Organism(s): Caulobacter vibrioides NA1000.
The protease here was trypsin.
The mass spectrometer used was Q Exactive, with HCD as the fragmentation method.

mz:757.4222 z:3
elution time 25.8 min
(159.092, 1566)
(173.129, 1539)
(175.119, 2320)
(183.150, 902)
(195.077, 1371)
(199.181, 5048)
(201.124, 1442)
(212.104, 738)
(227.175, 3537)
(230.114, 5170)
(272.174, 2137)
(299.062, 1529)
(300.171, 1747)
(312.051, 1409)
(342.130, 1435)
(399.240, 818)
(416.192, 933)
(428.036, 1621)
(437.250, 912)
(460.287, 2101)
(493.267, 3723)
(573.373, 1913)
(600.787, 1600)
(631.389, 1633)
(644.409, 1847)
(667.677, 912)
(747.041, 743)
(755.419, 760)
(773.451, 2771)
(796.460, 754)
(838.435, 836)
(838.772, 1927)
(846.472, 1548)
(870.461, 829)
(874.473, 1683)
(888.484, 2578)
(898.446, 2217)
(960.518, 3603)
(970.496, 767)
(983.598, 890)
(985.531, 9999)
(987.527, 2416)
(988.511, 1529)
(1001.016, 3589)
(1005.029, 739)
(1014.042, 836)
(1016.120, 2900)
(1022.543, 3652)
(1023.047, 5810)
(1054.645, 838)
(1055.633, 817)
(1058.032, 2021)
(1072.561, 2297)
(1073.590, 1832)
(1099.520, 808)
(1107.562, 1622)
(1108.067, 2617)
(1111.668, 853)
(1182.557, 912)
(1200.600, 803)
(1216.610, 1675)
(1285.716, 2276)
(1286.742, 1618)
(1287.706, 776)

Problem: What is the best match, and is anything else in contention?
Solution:
- IIVGRPVTFAGSSPDEALALTR | very strong, 99%

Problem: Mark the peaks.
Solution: y1 = 175.119; a2 = 199.181; b2 = 227.175; PDE internal = 342.130; y4 = 460.287; y9 2+ = 493.267; y5 = 573.373; y6 = 644.409; y7 = 773.451; y8-H2O = 870.461; y8 = 888.484; b9 = 983.598; y9 = 985.531; y20-NH3 2+ = 1014.042; y20 2+ = 1022.543; y20 2+ isotope = 1023.047; b10 = 1054.645; y10 = 1072.561; b11 = 1111.668; y12 = 1216.610; b13 = 1285.716

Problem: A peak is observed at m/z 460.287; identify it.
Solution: It is y4 at m/z 460.287: the last 4 residues (ALTR), charge 1+.

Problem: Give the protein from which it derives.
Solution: Chaperone protein dnaK (CCNA_01543, A0A0H3C6X4), residues 141 to 162.